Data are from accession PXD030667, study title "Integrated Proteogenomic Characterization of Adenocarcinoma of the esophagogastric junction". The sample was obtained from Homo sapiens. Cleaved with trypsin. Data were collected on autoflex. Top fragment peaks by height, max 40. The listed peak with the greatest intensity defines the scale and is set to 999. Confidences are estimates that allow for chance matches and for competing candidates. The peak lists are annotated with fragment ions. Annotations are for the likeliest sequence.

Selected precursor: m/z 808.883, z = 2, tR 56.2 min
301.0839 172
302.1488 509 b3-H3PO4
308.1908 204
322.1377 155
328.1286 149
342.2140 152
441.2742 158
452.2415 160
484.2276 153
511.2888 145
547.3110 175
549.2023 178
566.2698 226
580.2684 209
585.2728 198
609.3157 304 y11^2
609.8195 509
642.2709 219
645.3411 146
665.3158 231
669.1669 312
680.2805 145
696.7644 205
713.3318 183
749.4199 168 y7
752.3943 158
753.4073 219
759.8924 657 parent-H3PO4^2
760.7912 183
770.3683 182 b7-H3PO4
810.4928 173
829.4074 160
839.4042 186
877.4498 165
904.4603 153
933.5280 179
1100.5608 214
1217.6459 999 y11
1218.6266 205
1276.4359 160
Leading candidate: T(ph)FAPEEISAMVLTK - 60%; or other - 40%